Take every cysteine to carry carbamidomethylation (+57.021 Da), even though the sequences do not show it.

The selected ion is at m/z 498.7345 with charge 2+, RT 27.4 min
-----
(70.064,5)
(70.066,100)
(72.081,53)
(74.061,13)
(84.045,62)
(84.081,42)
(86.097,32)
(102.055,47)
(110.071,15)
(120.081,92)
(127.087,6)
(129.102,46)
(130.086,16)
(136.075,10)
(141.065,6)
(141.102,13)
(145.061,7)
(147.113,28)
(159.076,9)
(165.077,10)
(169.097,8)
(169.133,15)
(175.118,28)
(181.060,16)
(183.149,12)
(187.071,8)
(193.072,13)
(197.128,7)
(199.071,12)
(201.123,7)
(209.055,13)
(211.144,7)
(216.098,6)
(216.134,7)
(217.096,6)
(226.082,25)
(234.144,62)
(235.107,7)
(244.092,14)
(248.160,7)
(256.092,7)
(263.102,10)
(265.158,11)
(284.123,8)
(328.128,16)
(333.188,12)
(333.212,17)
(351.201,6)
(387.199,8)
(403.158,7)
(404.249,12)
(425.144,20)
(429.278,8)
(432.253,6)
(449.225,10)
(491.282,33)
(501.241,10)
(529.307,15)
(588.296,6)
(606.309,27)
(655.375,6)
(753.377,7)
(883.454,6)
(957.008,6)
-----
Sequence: ENFDSAVSK [very strong, 99%]
Molecular formula: C42H65N11O17
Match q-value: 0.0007
Peak labels: {"imm. F": 120.081, "imm. E-H2O": 84.045, "y2": 234.144, "imm. V": 72.081, "a1": 102.055, "y1-H2O": 129.102, "imm. K-NH3": 84.081, "y5": 491.282, "y1": 147.113, "y6": 606.309, "b2-H2O": 226.082, "y3": 333.212, "y1-NH3": 130.086, "b2": 244.092, "y4": 404.249, "y2-H2O": 216.134, "y7": 753.377, "y6-H2O": 588.296, "a2": 216.098}

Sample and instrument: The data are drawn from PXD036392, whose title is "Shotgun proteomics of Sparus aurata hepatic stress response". Taxon: Sparus aurata. Proteolysis was carried out with trypsin. The peptides were measured on Q Exactive.